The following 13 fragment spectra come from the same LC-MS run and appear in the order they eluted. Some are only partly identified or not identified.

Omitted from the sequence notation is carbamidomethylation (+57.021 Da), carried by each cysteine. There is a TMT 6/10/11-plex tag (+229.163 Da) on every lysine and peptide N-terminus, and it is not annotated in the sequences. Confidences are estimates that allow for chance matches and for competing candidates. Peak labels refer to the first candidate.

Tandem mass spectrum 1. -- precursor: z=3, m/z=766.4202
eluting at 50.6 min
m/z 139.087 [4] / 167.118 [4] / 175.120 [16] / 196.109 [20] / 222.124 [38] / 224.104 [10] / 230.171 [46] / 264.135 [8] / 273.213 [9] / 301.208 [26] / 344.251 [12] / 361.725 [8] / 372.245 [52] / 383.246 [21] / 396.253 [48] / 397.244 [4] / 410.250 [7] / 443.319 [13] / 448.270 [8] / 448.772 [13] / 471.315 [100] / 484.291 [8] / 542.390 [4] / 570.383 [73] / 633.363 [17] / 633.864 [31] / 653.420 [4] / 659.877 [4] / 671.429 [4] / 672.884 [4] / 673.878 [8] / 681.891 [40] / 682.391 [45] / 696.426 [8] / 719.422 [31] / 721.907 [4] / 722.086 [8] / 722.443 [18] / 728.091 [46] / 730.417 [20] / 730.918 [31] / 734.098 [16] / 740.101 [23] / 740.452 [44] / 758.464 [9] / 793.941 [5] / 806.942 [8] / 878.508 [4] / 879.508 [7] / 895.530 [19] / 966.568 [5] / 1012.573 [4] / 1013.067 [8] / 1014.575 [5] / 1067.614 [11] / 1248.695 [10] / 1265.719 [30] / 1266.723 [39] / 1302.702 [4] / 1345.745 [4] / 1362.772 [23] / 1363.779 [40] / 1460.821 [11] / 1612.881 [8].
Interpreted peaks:
* 175.12 = y1
* 895.53 = y5
* 448.27 = y5++
* 966.57 = y6
* 1067.61 = y7
* 1265.72 = y9
* 633.36 = y9++
* 1362.77 = y10
* 681.89 = y10++
* 730.42 = y11++
* 301.21 = b1
* 372.25 = b2
* 471.32 = b3
* 570.38 = b4
* 671.43 = b5
* 878.51 = y5-NH3
* 1248.70 = y9-NH3
* 1345.75 = y10-NH3
* 672.88 = y10-H2O++
* 721.91 = y11-NH3++
* 653.42 = b5-H2O
* 740.45 = b6-H3PO4
* 273.21 = a1
* 344.25 = a2
* 443.32 = a3
* 542.39 = a4
* 230.17 = intact tag
* 682.39 = y10++ isotope
* 730.92 = y11++ isotope
* 1266.72 = y9 isotope
Peptide: AAVVTS(+79.97)PPPTTAPHKER
Confidence: 98%
Formula: C93[13C]8H168N25[15N]2O31P
Species: Mus musculus
Order not shown by the fragments: P9-T10, P13-E16

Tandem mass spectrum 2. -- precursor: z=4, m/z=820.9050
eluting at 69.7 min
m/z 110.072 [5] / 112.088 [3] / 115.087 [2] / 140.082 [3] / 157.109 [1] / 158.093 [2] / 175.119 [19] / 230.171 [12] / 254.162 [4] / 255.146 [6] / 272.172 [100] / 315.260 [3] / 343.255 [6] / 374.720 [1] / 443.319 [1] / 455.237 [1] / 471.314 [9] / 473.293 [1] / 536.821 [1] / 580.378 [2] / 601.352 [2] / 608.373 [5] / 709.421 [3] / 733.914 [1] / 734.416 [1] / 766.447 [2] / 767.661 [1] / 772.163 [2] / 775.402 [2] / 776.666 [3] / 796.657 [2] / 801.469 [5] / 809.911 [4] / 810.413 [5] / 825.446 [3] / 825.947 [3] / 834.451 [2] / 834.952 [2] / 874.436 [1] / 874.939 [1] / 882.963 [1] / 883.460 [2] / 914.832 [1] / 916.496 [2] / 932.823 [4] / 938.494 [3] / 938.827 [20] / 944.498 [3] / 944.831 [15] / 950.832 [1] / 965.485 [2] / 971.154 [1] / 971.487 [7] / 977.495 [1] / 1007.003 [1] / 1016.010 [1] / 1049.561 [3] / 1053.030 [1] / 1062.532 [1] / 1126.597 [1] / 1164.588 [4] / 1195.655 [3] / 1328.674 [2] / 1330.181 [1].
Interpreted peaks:
* 175.12 = y1
* 272.17 = y2
* 343.26 = b1
* 471.31 = b2
* 608.37 = b3
* 709.42 = b4
* 766.45 = b5
* 1049.56 = b8
* 1164.59 = b9
* 775.40 = b13++
* 157.11 = y1-H2O
* 158.09 = y1-NH3
* 254.16 = y2-H2O
* 255.15 = y2-NH3
* 733.91 = y11-H3PO4++
* 374.72 = b5-H2O++
* 809.91 = b14-H3PO4++
* 1016.01 = b18-H3PO4++
* 315.26 = a1
* 443.32 = a2
* 580.38 = a3
* 473.29 = KD internal
* 601.35 = QKD internal
* 110.07 = immonium H
* 112.09 = immonium R-NH3
* 230.17 = intact tag
* 734.42 = y11-H3PO4++ isotope
* 810.41 = b14-H3PO4++ isotope
Peptide: LQHTGPADDGATRS(+79.97)PSIDS(+79.97)IQKDPR
Confidence: 50%
Other contenders: LQHTGPADDGATRS(+79.97)PS(+79.97)IDSIQKDPR, 45%
The peaks do not settle the modification site.
Species: Mus musculus

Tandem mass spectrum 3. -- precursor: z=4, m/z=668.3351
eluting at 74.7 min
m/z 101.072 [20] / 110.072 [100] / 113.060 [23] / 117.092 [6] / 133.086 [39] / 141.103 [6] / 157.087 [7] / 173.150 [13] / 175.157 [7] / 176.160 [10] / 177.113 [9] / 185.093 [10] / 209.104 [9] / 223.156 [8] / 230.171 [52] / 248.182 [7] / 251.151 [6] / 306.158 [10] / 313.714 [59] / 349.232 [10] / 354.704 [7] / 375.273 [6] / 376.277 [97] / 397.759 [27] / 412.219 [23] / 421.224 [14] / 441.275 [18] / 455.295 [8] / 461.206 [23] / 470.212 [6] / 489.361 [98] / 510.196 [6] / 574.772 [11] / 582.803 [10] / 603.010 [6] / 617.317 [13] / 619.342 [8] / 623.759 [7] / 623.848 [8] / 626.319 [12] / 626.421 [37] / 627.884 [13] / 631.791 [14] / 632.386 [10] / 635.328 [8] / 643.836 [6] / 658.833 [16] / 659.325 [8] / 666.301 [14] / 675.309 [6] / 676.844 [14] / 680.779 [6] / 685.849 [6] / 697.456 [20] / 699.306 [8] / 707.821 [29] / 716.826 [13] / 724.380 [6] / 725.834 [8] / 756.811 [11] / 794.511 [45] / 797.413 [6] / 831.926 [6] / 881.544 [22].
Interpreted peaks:
* 376.28 = y1
* 489.36 = y2
* 626.42 = y3
* 313.71 = y3++
* 697.46 = y4
* 349.23 = y4++
* 794.51 = y5
* 397.76 = y5++
* 881.54 = y6
* 441.28 = y6++
* 510.20 = b6++
* 623.76 = b8++
* 680.78 = b9++
* 455.30 = b2-H3PO4
* 461.21 = b6-H3PO4++
* 574.77 = b8-H3PO4++
* 631.79 = b9-H3PO4++
* 675.31 = b10-H3PO4++
* 725.83 = b11-H3PO4++
* 643.84 = precursor-H3PO4++++
* 185.09 = PS internal
* 209.10 = AH internal
* 223.16 = HL-CO internal
* 251.15 = HL internal
* 306.16 = PAH internal
* 101.07 = immonium Q
* 110.07 = immonium H
* 230.17 = intact tag
Peptide: S(+79.97)RPSS(+79.97)DLNNSTLQSPAHLK
Confidence: 40%
Other contenders: S(+79.97)RPS(+79.97)SDLNNSTLQSPAHLK, 35%; SRPS(+79.97)S(+79.97)DLNNSTLQSPAHLK, 25%
The peaks do not settle the modification site.
Species: Mus musculus

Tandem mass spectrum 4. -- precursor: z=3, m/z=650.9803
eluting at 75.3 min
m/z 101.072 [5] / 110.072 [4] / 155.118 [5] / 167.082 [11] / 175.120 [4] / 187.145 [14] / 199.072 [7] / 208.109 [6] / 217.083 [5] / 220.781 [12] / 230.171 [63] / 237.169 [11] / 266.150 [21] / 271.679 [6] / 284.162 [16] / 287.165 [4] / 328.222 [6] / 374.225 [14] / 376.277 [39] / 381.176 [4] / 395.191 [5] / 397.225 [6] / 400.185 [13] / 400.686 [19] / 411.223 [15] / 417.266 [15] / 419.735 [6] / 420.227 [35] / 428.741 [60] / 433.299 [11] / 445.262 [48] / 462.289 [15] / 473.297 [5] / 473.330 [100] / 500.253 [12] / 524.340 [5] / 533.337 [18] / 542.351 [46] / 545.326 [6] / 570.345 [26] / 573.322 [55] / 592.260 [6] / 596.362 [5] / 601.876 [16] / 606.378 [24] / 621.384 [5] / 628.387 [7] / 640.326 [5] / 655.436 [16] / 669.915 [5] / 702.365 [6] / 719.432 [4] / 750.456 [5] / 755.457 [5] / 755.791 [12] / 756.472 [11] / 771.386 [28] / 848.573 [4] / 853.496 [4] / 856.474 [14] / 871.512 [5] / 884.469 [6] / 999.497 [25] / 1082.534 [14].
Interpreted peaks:
* 376.28 = y1
* 473.33 = y2
* 237.17 = y2++
* 640.33 = y3
* 374.23 = b2
* 445.26 = b3
* 573.32 = b4
* 702.37 = b5
* 542.35 = y3-H3PO4
* 271.68 = y3-H3PO4++
* 655.44 = y4-H3PO4
* 328.22 = y4-H3PO4++
* 871.51 = y6-H3PO4
* 771.39 = b6-H3PO4
* 884.47 = b7-H3PO4
* 999.50 = b8-H3PO4
* 417.27 = a3
* 545.33 = a4
* 199.07 = DT-H2O internal
* 217.08 = DT internal
* 101.07 = immonium Q
* 230.17 = intact tag
Peptide: GSAQES(+79.97)LDTIS(+79.97)PK
Confidence: 99%
Formula: C71[13C]8H135N17[15N]2O33P2
Species: Mus musculus
Order not shown by the fragments: G1-S2, S6-I10

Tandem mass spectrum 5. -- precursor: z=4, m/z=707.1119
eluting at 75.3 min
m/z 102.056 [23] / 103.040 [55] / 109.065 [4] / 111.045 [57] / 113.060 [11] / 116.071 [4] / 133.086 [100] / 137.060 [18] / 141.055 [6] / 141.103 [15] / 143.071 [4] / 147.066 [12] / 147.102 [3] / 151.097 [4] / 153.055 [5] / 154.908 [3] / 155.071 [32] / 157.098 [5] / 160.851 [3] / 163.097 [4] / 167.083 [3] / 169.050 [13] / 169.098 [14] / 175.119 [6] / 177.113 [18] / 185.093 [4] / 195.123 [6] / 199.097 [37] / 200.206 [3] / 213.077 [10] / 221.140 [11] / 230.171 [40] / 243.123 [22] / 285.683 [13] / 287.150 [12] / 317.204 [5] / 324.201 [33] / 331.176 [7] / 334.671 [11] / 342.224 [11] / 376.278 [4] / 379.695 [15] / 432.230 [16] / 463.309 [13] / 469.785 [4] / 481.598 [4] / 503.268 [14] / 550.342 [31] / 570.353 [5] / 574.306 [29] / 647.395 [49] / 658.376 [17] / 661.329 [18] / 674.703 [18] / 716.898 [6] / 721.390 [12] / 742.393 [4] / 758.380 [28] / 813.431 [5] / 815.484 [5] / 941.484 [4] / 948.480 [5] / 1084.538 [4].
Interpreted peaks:
* 376.28 = y1
* 463.31 = y2
* 550.34 = y3
* 647.40 = y4
* 324.20 = y4++
* 815.48 = y6
* 317.20 = b1
* 432.23 = b2
* 503.27 = b3
* 574.31 = b4
* 742.39 = b6
* 813.43 = b7
* 721.39 = b11-H3PO4++
* 102.06 = immonium E
* 230.17 = intact tag
Peptide: SDAAPAAS(+79.97)DSKPSSAEPAPSSK
Confidence: 55%
Other contenders: SDAAPAASDS(+79.97)KPSSAEPAPSSK, 35%
The peaks do not settle the modification site.
Species: Mus musculus

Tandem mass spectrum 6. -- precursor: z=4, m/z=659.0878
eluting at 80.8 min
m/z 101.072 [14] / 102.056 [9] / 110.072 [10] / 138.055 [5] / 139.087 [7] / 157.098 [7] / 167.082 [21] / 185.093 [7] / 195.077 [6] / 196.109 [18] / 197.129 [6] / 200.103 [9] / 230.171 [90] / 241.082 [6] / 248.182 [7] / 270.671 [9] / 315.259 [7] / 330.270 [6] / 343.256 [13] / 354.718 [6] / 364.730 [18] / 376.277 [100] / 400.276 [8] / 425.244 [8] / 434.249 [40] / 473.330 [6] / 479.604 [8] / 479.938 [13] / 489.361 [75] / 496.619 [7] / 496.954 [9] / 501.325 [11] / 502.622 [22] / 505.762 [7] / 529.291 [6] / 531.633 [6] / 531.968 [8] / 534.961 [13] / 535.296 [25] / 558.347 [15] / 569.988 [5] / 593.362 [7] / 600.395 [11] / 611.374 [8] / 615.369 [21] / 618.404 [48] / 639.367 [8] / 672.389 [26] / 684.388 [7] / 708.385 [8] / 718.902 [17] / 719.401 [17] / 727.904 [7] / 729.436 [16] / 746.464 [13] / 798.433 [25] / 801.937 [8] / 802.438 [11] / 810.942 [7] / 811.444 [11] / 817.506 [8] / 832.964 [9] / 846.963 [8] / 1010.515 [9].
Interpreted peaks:
* 376.28 = y1
* 489.36 = y2
* 618.40 = y3
* 746.46 = y4
* 817.51 = y5
* 343.26 = b1
* 400.28 = b2
* 501.33 = b3
* 558.35 = b4
* 615.37 = b5
* 672.39 = b6
* 600.40 = y3-H2O
* 729.44 = y4-NH3
* 364.73 = y4-H2O++
* 798.43 = b8-H3PO4
* 1010.52 = b10-H3PO4
* 684.39 = b11-H3PO4++
* 727.90 = b12-H3PO4++
* 315.26 = a1
* 473.33 = a3
* 157.10 = SP-CO internal
* 167.08 = SP-H2O internal
* 185.09 = SP internal
* 200.10 = AQ internal
* 101.07 = immonium Q
* 102.06 = immonium E
* 230.17 = intact tag
Peptide: LGTGGGGS(+79.97)PDKSPS(+79.97)AQELK
Confidence: 75%
Other contenders: LGTGGGGS(+79.97)PDKS(+79.97)PSAQELK, 25%
The peaks do not settle the modification site.
Species: Mus musculus

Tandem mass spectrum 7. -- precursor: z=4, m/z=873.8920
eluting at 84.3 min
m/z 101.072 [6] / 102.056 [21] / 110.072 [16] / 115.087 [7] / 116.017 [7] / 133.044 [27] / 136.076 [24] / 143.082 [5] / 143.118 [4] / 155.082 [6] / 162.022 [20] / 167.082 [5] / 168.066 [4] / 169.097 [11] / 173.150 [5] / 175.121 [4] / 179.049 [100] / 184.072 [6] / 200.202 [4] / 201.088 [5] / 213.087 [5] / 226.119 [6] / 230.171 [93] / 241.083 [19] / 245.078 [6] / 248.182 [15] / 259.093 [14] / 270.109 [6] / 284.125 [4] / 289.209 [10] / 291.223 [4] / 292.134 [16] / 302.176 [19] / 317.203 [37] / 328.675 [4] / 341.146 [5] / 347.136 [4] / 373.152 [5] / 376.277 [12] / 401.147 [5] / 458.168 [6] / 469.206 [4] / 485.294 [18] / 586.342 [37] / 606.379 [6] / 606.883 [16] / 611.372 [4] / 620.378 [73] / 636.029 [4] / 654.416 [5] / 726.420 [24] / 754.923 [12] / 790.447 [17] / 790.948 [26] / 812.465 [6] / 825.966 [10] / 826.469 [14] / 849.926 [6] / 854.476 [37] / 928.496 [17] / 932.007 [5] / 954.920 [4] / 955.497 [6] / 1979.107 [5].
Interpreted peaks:
* 179.05 = y1
* 292.13 = y2
* 317.20 = b1
* 485.29 = b3
* 586.34 = b4
* 620.38 = b8++
* 726.42 = b10++
* 754.92 = b11++
* 790.45 = b12++
* 825.97 = b13++
* 854.48 = b14++
* 611.37 = b8-H2O++
* 289.21 = a1
* 115.09 = AA-CO internal
* 143.08 = AA internal
* 169.10 = PA internal
* 201.09 = AE internal
* 213.09 = PD internal
* 226.12 = PQ internal
* 241.08 = EE-H2O internal
* 245.08 = ED internal
* 259.09 = EE internal
* 270.11 = PDG internal
* 341.15 = PDGA internal
* 469.21 = PDGAAG internal
* 654.42 = PQAK internal
* 101.07 = immonium Q
* 102.06 = immonium E
* 133.04 = immonium C(cam)
* 136.08 = immonium Y
* 230.17 = intact tag
* 790.95 = b12++ isotope
* 826.47 = b13++ isotope
Peptide: SPATPQAKPDGAAGM(+15.99)AAEEEEDEY(+79.97)SGGLC
Confidence: 80%
Other contenders: SPATPQAKPDGAAGM(+15.99)AAEEEEDEYS(+79.97)GGLC, 10%
The peaks do not settle the modification site.
Species: Mus musculus

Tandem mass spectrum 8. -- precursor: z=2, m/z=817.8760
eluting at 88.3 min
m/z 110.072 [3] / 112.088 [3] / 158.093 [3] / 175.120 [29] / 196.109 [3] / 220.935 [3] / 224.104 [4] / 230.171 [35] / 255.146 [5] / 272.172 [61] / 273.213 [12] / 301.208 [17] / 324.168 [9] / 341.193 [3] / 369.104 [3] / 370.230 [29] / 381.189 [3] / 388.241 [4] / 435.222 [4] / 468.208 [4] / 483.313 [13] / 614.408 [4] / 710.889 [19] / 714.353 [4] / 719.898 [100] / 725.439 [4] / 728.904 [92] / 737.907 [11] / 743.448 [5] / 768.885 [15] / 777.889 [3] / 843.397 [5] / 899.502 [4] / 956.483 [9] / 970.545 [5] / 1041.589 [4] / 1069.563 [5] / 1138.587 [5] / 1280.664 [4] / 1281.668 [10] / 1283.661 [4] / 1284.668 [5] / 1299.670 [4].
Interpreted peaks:
* 175.12 = y1
* 272.17 = y2
* 301.21 = b1
* 468.21 = b2
* 158.09 = y1-NH3
* 255.15 = y2-NH3
* 341.19 = y3-H3PO4
* 714.35 = y8-H3PO4
* 843.40 = y9-H3PO4
* 956.48 = y10-H3PO4
* 1069.56 = y11-H3PO4
* 370.23 = b2-H3PO4
* 483.31 = b3-H3PO4
* 725.44 = b5-H3PO4
* 899.50 = b7-H3PO4
* 970.55 = b8-H3PO4
* 1041.59 = b9-H3PO4
* 273.21 = a1
* 768.89 = precursor-H3PO4++
* 112.09 = immonium R-NH3
* 230.17 = intact tag
Peptide: AS(+79.97)LLESSAAGS(+79.97)PR
Confidence: 99%
Formula: C59[13C]4H110N17[15N]O28P2
Species: Mus musculus
Order not shown by the fragments: L3-S11

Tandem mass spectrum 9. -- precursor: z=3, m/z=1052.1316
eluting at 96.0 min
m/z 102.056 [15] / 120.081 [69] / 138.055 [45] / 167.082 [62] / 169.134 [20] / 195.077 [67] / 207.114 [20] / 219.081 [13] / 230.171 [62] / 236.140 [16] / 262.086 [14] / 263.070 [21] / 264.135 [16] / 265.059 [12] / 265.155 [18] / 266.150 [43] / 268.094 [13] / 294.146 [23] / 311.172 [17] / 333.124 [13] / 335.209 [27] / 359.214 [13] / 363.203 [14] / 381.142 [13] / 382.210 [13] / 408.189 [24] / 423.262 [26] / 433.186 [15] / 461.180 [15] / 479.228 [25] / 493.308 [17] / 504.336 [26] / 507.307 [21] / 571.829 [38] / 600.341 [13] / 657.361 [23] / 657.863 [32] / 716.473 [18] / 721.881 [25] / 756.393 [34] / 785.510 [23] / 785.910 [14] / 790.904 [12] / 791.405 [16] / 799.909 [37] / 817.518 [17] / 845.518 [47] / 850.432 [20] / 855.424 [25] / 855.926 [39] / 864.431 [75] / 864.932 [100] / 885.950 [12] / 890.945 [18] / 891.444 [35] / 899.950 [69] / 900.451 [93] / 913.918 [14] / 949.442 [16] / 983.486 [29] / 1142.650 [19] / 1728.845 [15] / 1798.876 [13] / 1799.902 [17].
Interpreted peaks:
* 265.16 = y2
* 359.21 = b1
* 716.47 = b2
* 845.52 = b3
* 423.26 = b3++
* 507.31 = b5++
* 1142.65 = b6
* 571.83 = b6++
* 600.34 = b7++
* 657.36 = b8++
* 721.88 = b9++
* 756.39 = b10-H3PO4++
* 799.91 = b11-H3PO4++
* 864.43 = b12-H3PO4++
* 899.95 = b13-H3PO4++
* 817.52 = a3
* 311.17 = PVN internal
* 333.12 = NAM(+15.99) internal
* 382.21 = PVNA internal
* 461.18 = PS(+79.97)PV internal
* 102.06 = immonium E
* 120.08 = immonium F
* 230.17 = intact tag
* 657.86 = b8++ isotope
* 864.93 = b12-H3PO4++ isotope
* 900.45 = b13-H3PO4++ isotope
Peptide: EKEPAEGNES(+79.97)SEAPS(+79.97)PVNAM(+15.99)NSFV
Confidence: 85%
Other contenders: EKEPAEGNESS(+79.97)EAPS(+79.97)PVNAM(+15.99)NSFV, 5%; EKEPAEGNES(+79.97)SEAPSPVNAM(+15.99)NS(+79.97)FV, 5%
The peaks do not settle the modification site.
Formula: C121[13C]8H204N30[15N]2O53P2S
Species: Mus musculus
Order not shown by the fragments: P4-A5, S10-S22, F23-V24

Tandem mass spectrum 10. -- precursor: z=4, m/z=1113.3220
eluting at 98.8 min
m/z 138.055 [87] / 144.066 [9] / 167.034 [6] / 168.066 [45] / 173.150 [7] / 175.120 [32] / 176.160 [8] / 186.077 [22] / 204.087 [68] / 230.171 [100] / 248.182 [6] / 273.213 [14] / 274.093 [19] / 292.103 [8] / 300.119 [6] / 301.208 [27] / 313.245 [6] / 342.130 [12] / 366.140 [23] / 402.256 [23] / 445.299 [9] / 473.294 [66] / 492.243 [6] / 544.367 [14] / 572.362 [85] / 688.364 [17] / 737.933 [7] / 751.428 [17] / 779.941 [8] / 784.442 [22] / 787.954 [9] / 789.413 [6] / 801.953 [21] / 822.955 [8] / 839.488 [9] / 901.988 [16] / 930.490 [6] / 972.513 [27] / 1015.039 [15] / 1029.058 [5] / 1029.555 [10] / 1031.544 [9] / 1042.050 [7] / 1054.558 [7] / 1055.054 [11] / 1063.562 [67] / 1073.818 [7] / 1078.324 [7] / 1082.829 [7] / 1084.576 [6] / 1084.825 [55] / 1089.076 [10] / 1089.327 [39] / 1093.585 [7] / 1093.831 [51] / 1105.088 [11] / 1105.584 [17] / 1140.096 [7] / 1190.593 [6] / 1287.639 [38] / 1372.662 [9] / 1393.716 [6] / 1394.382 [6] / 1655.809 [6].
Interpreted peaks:
* 175.12 = y1
* 492.24 = y4
* 688.36 = y6
* 789.41 = y7
* 1190.59 = y10
* 1287.64 = y11
* 822.96 = y12++
* 901.99 = y14++
* 1015.04 = y16++
* 1063.56 = y17++
* 301.21 = b1
* 402.26 = b2
* 473.29 = b3
* 572.36 = b4
* 784.44 = b6
* 751.43 = b10++
* 801.95 = b11++
* 972.51 = b14++
* 1029.06 = b15++
* 1054.56 = y17-H2O++
* 1055.05 = y17-NH3++
* 1105.09 = y18-H3PO4++
* 273.21 = a1
* 445.30 = a3
* 544.37 = a4
* 300.12 = PDS internal
* 342.13 = PED internal
* 839.49 = PPEGTK internal
* 930.49 = PDSLCK internal
* 230.17 = intact tag
* 1029.56 = b15++ isotope
* 1105.58 = y18-H3PO4++ isotope
Peptide: ATAVPDSLCKTPEDIST(+79.97)PPEGTKPCLQTPVTSER
Confidence: 85%
Other contenders: ATAVPDSLCKTPEDIS(+79.97)TPPEGTKPCLQTPVTSER, 15%
The peaks do not settle the modification site.
Formula: C179[13C]12H317N45[15N]3O66PS2
Species: Mus musculus
Order not shown by the fragments: P5-D6, S7-K10, P12-D14, S16-T17, P19-E20, G21-T22, C25-Q27, P29-V30, T31-E33

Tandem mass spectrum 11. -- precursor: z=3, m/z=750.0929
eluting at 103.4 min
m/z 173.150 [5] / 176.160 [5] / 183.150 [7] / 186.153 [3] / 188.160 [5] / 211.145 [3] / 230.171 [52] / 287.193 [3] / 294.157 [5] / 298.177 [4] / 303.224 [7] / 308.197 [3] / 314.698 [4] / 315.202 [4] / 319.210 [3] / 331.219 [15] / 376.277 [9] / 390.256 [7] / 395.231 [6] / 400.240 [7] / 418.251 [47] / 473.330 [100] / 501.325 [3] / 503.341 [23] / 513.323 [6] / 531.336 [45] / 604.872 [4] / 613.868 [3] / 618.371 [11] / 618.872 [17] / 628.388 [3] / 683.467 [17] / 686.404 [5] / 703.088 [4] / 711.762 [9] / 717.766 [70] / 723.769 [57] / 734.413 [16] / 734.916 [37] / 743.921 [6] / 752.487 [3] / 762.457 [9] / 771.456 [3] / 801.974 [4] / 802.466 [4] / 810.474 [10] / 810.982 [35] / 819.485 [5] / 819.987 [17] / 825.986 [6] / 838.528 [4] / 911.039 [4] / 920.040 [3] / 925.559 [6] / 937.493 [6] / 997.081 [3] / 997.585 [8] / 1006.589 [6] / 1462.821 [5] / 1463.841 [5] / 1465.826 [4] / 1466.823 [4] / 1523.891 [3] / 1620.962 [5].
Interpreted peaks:
* 376.28 = y1
* 473.33 = y2
* 683.47 = y4
* 331.22 = b1
* 418.25 = b2
* 531.34 = b3
* 628.39 = b4
* 838.53 = b6
* 925.56 = b7
* 618.37 = b10++
* 752.49 = y5-H3PO4
* 810.47 = y13-H3PO4++
* 400.24 = b2-H2O
* 513.32 = b3-H2O
* 734.41 = b12-H3PO4++
* 303.22 = a1
* 390.26 = a2
* 503.34 = a3
* 183.15 = LP-CO internal
* 211.15 = LP internal
* 298.18 = SLP internal
* 308.20 = LPP internal
* 395.23 = SLPP internal
* 230.17 = intact tag
* 618.87 = b10++ isotope
Peptide: TSLPPISPGRYS(+79.97)PIPK
Confidence: 99%
Formula: C95[13C]8H169N22[15N]2O29P
Species: Mus musculus
Order not shown by the fragments: P5-I6, P8-R10, Y11-S12, P13-I14

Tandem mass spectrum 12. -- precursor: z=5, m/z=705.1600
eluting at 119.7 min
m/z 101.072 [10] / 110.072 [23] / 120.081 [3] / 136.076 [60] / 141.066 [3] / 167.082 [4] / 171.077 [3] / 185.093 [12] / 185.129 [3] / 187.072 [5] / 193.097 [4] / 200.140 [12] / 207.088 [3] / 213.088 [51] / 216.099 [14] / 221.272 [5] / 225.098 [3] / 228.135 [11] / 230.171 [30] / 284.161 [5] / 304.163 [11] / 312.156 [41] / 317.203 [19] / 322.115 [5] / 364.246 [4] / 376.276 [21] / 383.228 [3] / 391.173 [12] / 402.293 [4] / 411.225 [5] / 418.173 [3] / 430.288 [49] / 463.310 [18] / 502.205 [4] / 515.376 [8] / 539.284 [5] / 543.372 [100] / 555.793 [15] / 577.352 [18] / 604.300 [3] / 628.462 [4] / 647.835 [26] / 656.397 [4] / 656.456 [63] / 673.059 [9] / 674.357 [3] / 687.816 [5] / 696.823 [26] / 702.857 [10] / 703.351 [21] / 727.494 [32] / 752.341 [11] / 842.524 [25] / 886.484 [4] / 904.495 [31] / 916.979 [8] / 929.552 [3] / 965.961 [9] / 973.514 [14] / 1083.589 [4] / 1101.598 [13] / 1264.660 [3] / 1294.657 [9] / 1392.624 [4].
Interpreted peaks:
* 376.28 = y1
* 463.31 = y2
* 577.35 = y3
* 904.50 = y6
* 696.82 = y10++
* 965.96 = y15++
* 317.20 = b1
* 430.29 = b2
* 543.37 = b3
* 656.46 = b4
* 727.49 = b5
* 842.52 = b6
* 929.55 = b7
* 886.48 = y6-H2O
* 973.51 = y7-H3PO4
* 555.79 = y8-H3PO4++
* 1294.66 = y10-H3PO4
* 647.84 = y10-H3PO4++
* 687.82 = y10-H2O++
* 752.34 = y11-NH3++
* 916.98 = y15-H3PO4++
* 1083.59 = b9-NH3
* 402.29 = a2
* 515.38 = a3
* 628.46 = a4
* 167.08 = PS-H2O internal
* 185.09 = PS internal
* 185.13 = LA internal
* 187.07 = AD internal
* 200.14 = NL-CO internal
* 207.09 = SH-H2O internal
* 213.09 = PD internal
* 216.10 = TN internal
* 225.10 = SH internal
* 228.14 = NL internal
* 312.16 = PDV internal
* 411.23 = PDVV internal
* 539.28 = PDVVQ internal
* 101.07 = immonium Q
* 110.07 = immonium H
* 136.08 = immonium Y
* 230.17 = intact tag
Peptide: SLLLADSNGYTNLPDVVQPSHS(+79.97)PTENSK
Confidence: 98%
Formula: C144[13C]8H244N37[15N]2O54P
Species: Mus musculus
Order not shown by the fragments: N8-L13, P14-Q18, P19-S22, P23-E25

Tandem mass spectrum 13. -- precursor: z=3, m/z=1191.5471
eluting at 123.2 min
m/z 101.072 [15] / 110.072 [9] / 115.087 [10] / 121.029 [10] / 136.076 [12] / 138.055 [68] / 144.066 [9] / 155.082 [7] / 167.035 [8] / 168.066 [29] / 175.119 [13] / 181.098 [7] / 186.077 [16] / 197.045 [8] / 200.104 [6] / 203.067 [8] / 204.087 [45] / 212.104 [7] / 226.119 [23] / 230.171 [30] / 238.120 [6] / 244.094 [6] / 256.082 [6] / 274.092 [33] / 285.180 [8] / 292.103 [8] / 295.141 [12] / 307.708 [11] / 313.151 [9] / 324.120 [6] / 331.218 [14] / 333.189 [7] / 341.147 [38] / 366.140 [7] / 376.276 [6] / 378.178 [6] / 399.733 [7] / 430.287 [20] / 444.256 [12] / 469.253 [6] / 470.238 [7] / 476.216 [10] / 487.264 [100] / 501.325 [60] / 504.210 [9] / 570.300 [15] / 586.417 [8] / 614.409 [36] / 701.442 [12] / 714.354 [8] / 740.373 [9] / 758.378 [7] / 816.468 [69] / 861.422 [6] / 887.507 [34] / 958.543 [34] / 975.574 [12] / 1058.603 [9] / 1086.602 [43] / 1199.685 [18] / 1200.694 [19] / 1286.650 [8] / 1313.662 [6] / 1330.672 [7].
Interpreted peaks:
* 175.12 = y1
* 333.19 = y3
* 487.26 = y5
* 331.22 = b1
* 430.29 = b2
* 501.33 = b3
* 614.41 = b4
* 701.44 = b5
* 816.47 = b6
* 887.51 = b7
* 958.54 = b8
* 1086.60 = b9
* 1199.69 = b10
* 469.25 = y5-H2O
* 470.24 = y5-NH3
* 570.30 = y6-H3PO4
* 758.38 = y8-H3PO4
* 1330.67 = y14-H3PO4
* 586.42 = a4
* 1058.60 = a9
* 155.08 = PG internal
* 200.10 = AQ internal
* 203.07 = SD internal
* 212.10 = PGG internal
* 226.12 = PQ internal
* 244.09 = QD internal
* 313.15 = PGGT internal
* 341.15 = PQD internal
* 504.21 = PQDY internal
* 101.07 = immonium Q
* 136.08 = immonium Y
* 230.17 = intact tag
* 1200.69 = b10 isotope
Peptide: TVAISDAAQLPQDYCTT(+79.97)PGGTLFSTT(+79.97)PGGTR
Confidence: 50%
Other contenders: TVAISDAAQLPQDY(+79.97)CTTPGGTLFSTT(+79.97)PGGTR, 25%; TVAISDAAQLPQDYCT(+79.97)TPGGTLFSTT(+79.97)PGGTR, 10%
The peaks do not settle the modification site.
Species: Mus musculus

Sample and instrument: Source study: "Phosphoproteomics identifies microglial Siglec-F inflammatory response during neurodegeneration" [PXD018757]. Species of origin: Mus musculus. Digestion protease: trypsin. The fragmentation method was HCD.